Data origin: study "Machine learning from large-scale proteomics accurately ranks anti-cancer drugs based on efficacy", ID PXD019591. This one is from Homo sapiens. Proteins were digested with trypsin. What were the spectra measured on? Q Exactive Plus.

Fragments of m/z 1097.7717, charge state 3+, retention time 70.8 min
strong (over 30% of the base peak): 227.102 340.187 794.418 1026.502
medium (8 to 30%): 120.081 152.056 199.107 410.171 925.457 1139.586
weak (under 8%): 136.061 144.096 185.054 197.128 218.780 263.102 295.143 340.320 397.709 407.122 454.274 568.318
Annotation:
* 454.274 = y4
* 568.318 = y5 +N
* 794.418 = y7 +PE
* 397.709 = y7++
* 925.457 = y8 +M
* 1026.502 = y9 +T
* 1139.586 = y10 +I
* 199.107 = internal-PE-CO
* 227.102 = internal-PE
* 263.102 = internal-FD
* 295.143 = internal-FF
* 340.187 = internal-PEI
* 410.171 = internal-FFD
* 120.081 = F immonium
Candidates, best first:
* GDM[+15.9949]S[+79.9663]DEDDENEFFDAPEIITMPENLGHK	0.60